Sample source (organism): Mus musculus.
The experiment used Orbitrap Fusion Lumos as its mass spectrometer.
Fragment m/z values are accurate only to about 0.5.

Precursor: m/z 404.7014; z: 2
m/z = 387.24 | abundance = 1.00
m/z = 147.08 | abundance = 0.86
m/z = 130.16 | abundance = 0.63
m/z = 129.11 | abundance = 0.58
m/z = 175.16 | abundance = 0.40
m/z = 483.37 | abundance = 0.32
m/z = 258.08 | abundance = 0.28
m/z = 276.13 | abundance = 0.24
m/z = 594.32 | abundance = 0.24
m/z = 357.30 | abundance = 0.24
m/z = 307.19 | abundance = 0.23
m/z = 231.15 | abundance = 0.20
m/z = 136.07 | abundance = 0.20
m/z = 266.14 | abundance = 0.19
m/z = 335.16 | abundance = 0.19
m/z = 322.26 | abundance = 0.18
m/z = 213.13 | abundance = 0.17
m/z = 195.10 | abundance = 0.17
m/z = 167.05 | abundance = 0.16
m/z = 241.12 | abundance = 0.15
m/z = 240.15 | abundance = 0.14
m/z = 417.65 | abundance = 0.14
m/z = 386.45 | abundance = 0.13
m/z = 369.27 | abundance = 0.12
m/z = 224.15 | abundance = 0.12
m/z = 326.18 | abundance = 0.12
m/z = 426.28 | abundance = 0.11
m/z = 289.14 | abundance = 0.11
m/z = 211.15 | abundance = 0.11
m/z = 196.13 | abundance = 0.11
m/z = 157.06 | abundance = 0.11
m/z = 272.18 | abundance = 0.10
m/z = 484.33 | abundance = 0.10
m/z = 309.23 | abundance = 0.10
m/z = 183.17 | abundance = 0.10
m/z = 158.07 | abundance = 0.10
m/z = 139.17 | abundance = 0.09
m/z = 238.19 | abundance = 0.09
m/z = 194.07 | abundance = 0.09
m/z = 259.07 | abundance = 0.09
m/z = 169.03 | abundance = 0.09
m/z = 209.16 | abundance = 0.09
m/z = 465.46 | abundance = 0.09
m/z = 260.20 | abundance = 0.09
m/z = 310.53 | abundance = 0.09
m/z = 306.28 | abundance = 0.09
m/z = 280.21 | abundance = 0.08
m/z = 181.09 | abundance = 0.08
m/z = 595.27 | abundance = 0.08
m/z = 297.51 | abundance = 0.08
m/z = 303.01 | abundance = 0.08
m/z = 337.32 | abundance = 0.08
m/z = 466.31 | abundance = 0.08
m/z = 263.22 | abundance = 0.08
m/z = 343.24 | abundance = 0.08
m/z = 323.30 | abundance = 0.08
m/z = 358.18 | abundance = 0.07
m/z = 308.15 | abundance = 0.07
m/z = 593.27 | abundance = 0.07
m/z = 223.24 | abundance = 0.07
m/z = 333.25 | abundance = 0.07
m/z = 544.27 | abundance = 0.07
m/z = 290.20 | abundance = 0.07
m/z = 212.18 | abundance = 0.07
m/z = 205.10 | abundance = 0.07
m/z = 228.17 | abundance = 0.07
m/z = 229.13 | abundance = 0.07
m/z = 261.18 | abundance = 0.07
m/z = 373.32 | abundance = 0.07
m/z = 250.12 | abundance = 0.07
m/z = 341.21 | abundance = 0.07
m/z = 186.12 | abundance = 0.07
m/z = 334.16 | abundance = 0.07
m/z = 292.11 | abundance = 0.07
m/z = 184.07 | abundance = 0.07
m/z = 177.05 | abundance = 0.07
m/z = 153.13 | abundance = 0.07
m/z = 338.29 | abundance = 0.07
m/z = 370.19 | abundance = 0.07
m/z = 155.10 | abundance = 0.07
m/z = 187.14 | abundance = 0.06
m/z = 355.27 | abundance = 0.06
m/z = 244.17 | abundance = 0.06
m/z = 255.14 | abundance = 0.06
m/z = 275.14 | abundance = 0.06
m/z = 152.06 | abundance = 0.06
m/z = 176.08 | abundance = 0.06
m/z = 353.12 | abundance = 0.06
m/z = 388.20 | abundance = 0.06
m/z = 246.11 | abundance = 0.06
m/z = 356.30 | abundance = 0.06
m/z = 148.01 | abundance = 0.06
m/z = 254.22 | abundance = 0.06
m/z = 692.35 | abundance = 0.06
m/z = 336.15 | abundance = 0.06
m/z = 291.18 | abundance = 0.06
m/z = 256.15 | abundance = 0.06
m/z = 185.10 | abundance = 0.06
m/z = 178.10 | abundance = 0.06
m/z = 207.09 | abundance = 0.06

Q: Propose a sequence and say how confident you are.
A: IGGGS[Phospho]PIK
Estimated probability: 0.98

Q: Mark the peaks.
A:
129.11,y1-H2O
147.08,y1
153.13,b2-H2O
228.17,b3
357.30,y3
358.18,y3 iso1
426.28,y4-H3PO4
483.37,y5-H3PO4
484.33,y5-H3PO4 iso1